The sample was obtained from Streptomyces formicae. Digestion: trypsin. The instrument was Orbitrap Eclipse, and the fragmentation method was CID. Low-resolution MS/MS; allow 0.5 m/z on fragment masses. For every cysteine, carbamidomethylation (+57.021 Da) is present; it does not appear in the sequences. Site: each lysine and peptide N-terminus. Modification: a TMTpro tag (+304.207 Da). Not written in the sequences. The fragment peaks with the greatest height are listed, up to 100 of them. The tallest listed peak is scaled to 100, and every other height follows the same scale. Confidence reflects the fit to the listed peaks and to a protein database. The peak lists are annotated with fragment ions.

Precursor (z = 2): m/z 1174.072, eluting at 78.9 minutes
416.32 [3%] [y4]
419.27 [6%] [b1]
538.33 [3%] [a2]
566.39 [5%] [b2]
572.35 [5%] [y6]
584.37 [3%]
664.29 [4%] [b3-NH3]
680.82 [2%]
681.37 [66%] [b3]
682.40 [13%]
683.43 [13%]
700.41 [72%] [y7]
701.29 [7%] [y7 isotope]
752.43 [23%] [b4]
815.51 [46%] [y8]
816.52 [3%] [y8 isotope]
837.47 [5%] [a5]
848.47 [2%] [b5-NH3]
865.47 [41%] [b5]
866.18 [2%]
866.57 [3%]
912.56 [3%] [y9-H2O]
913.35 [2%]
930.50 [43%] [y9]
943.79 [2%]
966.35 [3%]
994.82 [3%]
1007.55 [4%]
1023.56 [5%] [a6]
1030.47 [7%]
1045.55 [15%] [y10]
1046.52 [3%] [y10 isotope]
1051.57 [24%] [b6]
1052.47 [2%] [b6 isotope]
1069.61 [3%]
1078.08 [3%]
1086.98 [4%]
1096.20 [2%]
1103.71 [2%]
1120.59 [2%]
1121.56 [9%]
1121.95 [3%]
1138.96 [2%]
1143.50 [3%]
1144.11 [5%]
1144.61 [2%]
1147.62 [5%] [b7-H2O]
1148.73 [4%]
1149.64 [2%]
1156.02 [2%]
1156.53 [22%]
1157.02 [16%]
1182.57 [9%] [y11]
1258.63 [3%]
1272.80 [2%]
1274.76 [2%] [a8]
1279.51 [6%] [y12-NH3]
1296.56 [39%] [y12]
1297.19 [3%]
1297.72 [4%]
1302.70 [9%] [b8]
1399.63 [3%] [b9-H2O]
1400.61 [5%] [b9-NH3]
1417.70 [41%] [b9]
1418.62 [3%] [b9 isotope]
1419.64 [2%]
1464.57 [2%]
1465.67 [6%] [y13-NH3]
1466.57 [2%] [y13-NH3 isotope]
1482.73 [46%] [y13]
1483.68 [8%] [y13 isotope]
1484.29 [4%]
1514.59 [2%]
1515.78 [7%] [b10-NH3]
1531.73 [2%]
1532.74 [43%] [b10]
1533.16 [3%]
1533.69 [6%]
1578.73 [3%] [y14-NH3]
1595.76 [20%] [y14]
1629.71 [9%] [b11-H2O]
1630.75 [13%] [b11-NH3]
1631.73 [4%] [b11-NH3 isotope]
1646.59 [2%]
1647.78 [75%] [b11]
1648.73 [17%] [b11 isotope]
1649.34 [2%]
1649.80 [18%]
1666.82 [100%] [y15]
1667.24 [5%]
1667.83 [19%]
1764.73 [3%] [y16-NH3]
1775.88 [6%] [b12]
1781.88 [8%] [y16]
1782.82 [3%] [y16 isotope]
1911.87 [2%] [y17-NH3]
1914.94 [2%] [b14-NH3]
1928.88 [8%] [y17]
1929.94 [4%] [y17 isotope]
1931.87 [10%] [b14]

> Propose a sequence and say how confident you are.
NFDALWNHDDDQGVGALR
Confidence in the match: 0.99

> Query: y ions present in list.
y4, y6, y7, y8, y9, y10, y11, y12, y13, y14, y15, y16 and y17.

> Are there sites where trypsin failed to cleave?
Zero missed sites.

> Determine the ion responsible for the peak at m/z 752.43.
mz=752.43; ion=b4; description=the first 4 residues (NFDA), charge 1+

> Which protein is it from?
Ribose ABC transporter, periplasmic ribose-binding protein RbsB (KY5_6928, A0A291QKB2), residues 237 to 254.